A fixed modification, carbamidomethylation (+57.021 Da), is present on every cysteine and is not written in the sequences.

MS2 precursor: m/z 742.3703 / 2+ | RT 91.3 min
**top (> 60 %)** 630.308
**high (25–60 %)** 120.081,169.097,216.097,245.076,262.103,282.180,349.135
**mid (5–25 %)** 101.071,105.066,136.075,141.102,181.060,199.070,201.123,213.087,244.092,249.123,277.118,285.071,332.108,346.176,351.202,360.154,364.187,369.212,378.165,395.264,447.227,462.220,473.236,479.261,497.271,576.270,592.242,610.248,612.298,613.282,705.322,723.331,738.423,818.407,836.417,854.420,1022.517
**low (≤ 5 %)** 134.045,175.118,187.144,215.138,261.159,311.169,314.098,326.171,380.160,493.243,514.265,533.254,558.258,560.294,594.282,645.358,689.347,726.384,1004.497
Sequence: FETLSYLPALSQD
P(correct): 99%
Elemental formula: C68H102N14O23
Calculated mass: 1482.7242 Da
Matched intensity: 78%
Backbone bonds with an ion: 8 of 12
Cleavage: one end was not made by the enzyme
Residues the ladder does not order: F1-E2, L4-L7
Assignments:
134.045,y1
262.103,y2
349.135,y3
462.220,y4
533.254,y5
630.308,y6
277.118,b2
378.165,b3
854.420,b7
1022.517,b9
244.092,y2-H2O
245.076,y2-NH3
332.108,y3-NH3
612.298,y6-H2O
613.282,y6-NH3
360.154,b3-H2O
473.236,b4-H2O
723.331,b6-H2O
836.417,b7-H2O
1004.497,b9-H2O
249.123,a2
141.102,internal-PA-CO
169.097,internal-PA
187.144,internal-TL-CO
201.123,internal-LS
215.138,internal-TL
216.097,internal-SQ
282.180,internal-LPA
346.176,internal-LSY-H2O
364.187,internal-LSY
369.212,internal-PALS
395.264,internal-LPAL
497.271,internal-PALSQ
101.071,immonium Q
120.081,immonium F
136.075,immonium Y

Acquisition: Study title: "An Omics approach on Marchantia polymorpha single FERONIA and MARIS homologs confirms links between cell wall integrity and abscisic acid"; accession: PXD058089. The biological source of the sample is Marchantia polymorpha. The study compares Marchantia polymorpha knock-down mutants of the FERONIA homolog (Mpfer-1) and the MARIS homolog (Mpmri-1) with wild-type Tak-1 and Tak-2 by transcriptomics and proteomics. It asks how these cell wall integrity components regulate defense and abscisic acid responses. Sample details: run type: fraction series; material: thallus with rhizoids; pooled conditions: Tak-1, Tak-2, Mpfer-1, Mpmri-1; extract: strong cation exchange fractionation; fraction: SCX fraction 7. Enzyme: trypsin. Instrument used: Q Exactive Plus. Fragmentation used: HCD.